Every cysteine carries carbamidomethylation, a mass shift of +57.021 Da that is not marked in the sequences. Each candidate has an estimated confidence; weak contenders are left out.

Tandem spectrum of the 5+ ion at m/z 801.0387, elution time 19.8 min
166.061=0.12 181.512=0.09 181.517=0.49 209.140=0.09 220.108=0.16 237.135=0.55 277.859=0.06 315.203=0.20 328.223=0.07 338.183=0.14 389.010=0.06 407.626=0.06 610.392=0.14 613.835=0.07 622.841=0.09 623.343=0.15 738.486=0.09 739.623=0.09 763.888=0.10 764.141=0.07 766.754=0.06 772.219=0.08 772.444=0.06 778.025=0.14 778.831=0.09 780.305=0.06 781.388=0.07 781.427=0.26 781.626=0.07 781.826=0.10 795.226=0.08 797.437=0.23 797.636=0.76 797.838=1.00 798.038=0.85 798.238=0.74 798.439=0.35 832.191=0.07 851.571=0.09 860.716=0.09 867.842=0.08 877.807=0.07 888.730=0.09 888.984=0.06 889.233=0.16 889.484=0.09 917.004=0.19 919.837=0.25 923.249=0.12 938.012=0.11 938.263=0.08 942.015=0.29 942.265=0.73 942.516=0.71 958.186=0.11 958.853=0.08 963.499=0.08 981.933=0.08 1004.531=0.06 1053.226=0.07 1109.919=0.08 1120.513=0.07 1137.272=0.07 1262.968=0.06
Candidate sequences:
- VHTILISTQHNPDVTNEKIREDLMEHVIKPVVPAK [possible, 60%]
Precursor neutral mass: 4000.157 Da
Matched peaks:
209.140: a2
237.135: b2
315.203: y3
328.223: internal TIL
338.183: b3
610.392: y6
613.835: b11-H2O^2
622.841: b11^2
738.486: y7
797.437: precursor-H2O^5
797.636: precursor-NH3^5
797.838: precursor-NH3^5 M+1
798.038: precursor-NH3^5 M+2
798.238: precursor-NH3^5 M+3
851.571: y8
919.837: y24^3

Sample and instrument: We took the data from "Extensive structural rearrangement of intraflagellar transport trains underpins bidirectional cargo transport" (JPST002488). Sampled organism(s): Chlamydomonas reinhardtii. Deciliated cilia cross-linked in situ with 1 mM DSSO, acetone precipitated, reduced, alkylated, digested with trypsin/LysC, C18 desalted, fractionated by Superdex 30 size exclusion chromatography; Orbitrap Eclipse LC-MS with FAIMS at several compensation voltages. Experimental condition: strain: CC-4422 (dhc1b-3, mt+); genotype: dhc1b-3 temperature-sensitive dynein-2 heavy chain mutant; material: cilia; treatment: 34 °C for 10 hours, in situ DSSO cross-linking; medium: Tris-acetate-phosphate (TAP); extract: DSSO cross-linked peptides, size exclusion chromatography fraction; fraction: SEC B2. Proteins were digested with trypsin. Acquisition instrument: Orbitrap Eclipse.